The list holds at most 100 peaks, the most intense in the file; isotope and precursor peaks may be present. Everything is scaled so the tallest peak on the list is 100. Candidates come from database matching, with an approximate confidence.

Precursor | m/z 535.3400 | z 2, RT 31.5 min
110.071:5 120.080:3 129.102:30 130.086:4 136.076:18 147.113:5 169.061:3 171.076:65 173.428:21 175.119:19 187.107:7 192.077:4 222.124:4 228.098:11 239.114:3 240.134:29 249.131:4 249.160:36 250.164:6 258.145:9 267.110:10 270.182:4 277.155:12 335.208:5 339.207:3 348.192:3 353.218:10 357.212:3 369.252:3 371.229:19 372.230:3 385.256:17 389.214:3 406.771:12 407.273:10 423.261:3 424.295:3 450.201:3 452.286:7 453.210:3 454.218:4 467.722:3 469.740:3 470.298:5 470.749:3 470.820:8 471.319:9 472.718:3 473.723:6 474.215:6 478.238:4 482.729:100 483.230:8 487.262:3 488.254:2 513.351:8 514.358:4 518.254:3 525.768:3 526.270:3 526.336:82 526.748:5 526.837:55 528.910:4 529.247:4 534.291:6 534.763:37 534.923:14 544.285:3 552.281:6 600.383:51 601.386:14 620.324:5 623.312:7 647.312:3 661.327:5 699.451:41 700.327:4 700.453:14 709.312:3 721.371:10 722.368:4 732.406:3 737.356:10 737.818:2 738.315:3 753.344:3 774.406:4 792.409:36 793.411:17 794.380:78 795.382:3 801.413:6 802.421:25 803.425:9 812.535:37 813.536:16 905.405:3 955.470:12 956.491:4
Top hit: EKLVSKPLR
How sure: 0.99
Other candidates: none
Modified residues: none
Share of listed intensity explained: 38%
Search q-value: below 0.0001
Protein's organism: Enterocloster hominis
Observed mass: 1068.665 Da
Interpreted peaks: y1 (175.119) | b2-H2O (240.134) | b2 (258.145) | b3-H2O (353.218) | b3 (371.229) | b3 M+1 (372.230) | y3 (385.256) | y7++ (406.771) | y7++ M+1 (407.273) | b4-H2O (452.286) | b4 (470.298) | y8++ (470.820) | y8++ M+1 (471.319) | y4 (513.351) | y4 M+1 (514.358) | precursor-H2O++ (526.336) | precursor-H2O++ M+1 (526.837) | y5 (600.383) | y5 M+1 (601.386) | y6 (699.451) | y6 M+1 (700.453) | y7 (812.535) | y7 M+1 (813.536)

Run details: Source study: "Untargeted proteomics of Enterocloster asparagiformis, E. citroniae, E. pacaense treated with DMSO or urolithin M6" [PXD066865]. Sample details: material: cell lysate; treatment: vehicle (DMSO); time: 4 h. Proteins were digested with trypsin. What were the spectra measured on? Orbitrap Fusion.